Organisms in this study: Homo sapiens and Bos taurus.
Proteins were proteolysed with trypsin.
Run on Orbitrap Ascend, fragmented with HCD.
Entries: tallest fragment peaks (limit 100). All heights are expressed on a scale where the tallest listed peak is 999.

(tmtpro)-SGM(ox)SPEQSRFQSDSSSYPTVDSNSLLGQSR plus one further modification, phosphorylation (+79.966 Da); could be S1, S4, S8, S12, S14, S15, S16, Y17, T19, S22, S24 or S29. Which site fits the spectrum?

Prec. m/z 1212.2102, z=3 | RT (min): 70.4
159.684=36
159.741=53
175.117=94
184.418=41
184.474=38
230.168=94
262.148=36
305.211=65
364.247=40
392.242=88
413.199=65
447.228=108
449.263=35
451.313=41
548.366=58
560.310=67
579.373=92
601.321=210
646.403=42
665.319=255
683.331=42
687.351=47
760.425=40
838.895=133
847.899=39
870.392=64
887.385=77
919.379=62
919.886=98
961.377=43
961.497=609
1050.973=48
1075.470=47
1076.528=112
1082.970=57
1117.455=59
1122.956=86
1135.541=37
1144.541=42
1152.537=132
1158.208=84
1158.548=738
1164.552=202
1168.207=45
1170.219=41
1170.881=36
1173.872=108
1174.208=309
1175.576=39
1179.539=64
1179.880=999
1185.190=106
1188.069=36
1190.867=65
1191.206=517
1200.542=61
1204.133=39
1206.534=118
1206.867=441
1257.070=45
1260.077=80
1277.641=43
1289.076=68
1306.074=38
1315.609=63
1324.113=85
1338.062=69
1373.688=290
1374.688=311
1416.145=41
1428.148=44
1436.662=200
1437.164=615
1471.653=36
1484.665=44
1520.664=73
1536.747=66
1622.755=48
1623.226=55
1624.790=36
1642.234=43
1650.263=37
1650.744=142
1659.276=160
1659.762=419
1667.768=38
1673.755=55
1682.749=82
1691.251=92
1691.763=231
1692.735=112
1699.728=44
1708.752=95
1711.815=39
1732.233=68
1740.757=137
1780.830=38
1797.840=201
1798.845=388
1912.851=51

The residue carrying it is S4: (tmtpro)-SGM(ox)S(ph)PEQSRFQSDSSSYPTVDSNSLLGQSR. It is S4, and not S1, that fits b(1) at 392.242 and b(2) at 449.263. ion(s): b(7) at 1117.455 and y(26)^2 at 1436.662 | fits: S4 | does not fit: S8. With the modification on S4 there is a fit to b(7) at 1117.455 and y(26)^2 at 1436.662; with it on S12 there is not.

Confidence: 90%
Other contenders: (tmtpro)-SGM(ox)SPEQS(ph)RFQSDSSSYPTVDSNSLLGQSR [5%]
Fragment ions (first sequence):
175.12: y(1)
262.15: y(2)
447.23: y(4)
560.31: y(5)
760.43: y(7)
961.50: y(9)
1076.53: y(10)
1175.58: y(11)
1373.69: y(13)
687.35: y(13)^2
1536.75: y(14)
1797.84: y(17)
1912.85: y(18)
1436.66: y(26)^2
392.24: b(1)
449.26: b(2)
1117.46: b(7)
919.38: b(13)^2
1158.55: y(11)-17
1780.83: y(17)-17
1428.15: y(26)-17^2
665.32: b(4)-98
870.39: b(13)-98^2
1122.96: b(17)-17^2
364.25: a(1)
1179.54: prec-98^3
1190.87: prec-64^3
1206.53: prec-17^3
413.20: int(PTVD)
305.21: whole tag
919.89: b(13)^2 M+1
1206.87: prec-17^3 M+1
1374.69: y(13) M+1
1437.16: y(26)^2 M+1
1798.85: y(17) M+1